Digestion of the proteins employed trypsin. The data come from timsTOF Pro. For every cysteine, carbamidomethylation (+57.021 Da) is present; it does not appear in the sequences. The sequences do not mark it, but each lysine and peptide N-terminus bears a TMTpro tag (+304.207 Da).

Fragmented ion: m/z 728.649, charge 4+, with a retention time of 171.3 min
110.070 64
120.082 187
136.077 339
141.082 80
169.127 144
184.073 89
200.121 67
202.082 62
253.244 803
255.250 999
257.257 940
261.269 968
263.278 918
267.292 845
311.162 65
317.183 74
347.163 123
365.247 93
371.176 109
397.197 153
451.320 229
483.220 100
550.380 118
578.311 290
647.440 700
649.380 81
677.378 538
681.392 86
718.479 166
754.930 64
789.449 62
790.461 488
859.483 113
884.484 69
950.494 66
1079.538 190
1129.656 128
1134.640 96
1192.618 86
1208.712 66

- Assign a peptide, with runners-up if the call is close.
    DGTVLCELINSLYPEGQAPVK [confident, 99%]

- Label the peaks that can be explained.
  136.077 -> Y immonium; 451.320 -> y1; 483.220 -> PEGQA internal; 578.311 -> b3; 647.440 -> y3; 649.380 -> a4; 677.378 -> b4; 718.479 -> y4; 790.461 -> b5; 950.494 -> b6; 1079.538 -> b7; 1129.656 -> y8; 1192.618 -> b8

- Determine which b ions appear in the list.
  b3, b4, b5, b6, b7 and b8.

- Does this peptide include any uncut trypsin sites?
  Count: 0.

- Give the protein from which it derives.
  Transgelin (Tagln2, G3H7Z2), residues 58 to 78 (other genes whose proteins hold it: 1).